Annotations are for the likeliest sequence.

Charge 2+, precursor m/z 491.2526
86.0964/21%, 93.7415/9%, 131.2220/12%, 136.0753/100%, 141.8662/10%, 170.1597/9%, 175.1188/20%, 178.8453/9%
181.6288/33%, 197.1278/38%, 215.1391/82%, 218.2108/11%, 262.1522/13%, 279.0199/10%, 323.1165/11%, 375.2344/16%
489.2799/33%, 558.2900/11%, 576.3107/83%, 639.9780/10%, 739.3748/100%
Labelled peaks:
739.3748 → y6
136.0753 → Y immonium
576.3107 → y5
215.1391 → a2
489.2799 → y4
86.0964 → L/I immonium
175.1188 → y1
375.2344 → y3
262.1522 → y2
Peptide call: EIYSNISR (0.99)
Theoretical neutral mass: 980.4927 Da | Error: -2.1 ppm | Matched intensity: 73% | Bonds covered: 6 of 7 | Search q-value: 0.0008 | Order taken from the database: E1-I2

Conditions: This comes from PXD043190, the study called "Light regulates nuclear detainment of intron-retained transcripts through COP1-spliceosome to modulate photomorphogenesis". Organism: Arabidopsis thaliana. Sample details: genotype: DCS2 overexpression (YFP tag); treatment: immunoprecipitation bait DCS2 (YFP tag). Protease for the digest: trypsin. Note that the data were acquired on Orbitrap Fusion with HCD fragmentation.